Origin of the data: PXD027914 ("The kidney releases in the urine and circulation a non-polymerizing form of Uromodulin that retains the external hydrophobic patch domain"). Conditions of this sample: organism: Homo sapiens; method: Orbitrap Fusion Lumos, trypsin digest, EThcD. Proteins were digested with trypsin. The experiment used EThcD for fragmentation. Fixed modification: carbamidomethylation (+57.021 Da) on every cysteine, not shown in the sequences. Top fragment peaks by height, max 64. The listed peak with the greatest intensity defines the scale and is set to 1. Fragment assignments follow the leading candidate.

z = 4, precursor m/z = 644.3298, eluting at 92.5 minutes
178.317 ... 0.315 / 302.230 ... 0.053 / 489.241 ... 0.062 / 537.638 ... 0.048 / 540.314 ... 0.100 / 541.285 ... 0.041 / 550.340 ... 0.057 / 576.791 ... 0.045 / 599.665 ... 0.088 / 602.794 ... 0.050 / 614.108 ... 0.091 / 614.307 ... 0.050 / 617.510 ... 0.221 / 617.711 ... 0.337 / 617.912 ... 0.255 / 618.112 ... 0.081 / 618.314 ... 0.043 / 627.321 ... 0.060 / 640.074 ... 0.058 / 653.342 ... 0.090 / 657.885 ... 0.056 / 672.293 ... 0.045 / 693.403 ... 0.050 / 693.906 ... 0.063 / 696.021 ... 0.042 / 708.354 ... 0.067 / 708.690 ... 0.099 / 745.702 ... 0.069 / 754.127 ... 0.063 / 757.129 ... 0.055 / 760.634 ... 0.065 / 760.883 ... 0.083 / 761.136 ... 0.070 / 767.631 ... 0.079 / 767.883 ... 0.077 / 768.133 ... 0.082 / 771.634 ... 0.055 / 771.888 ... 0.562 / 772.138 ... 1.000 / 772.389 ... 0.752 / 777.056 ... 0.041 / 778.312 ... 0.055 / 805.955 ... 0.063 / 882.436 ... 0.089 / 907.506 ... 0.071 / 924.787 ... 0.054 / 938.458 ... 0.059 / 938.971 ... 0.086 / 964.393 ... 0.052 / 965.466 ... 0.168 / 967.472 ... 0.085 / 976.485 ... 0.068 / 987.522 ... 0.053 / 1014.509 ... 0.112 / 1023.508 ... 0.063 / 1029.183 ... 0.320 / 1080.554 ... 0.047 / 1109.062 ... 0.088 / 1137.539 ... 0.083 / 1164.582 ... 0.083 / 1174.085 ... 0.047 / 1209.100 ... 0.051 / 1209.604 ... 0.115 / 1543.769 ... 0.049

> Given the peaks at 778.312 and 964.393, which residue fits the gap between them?
A gap of 186.081 fits tryptophan (W), residue mass 186.079.

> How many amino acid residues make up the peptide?
It has 23 residues.

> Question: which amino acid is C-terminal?
Arginine, written R.

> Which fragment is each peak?
1209.60 = y22^2, 1109.06 = c20^2, 599.67 = b16^3, 1137.54 = z21^2, 907.51 = c16^2, 805.96 = b15^2, 693.91 = c13^2 iso1, 489.24 = y5, 640.07 = prec-NH3^4, 550.34 = c10^2, 657.89 = c12^2, 778.31 = y7, 302.23 = c2, 987.52 = c17^2, 964.39 = y8, 1209.10 = c22^2, 693.40 = c13^2, 537.64 = b15^3, 1080.55 = c19^2, 696.02 = b18^3, 777.06 = b21^3

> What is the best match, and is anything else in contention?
{"RKLPVLNFGGQSAELWCEGGEAR": "high"}

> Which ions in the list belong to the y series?
y5, y7, y8 and y22.

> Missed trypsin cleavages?
2 left uncut: after R1 and K2.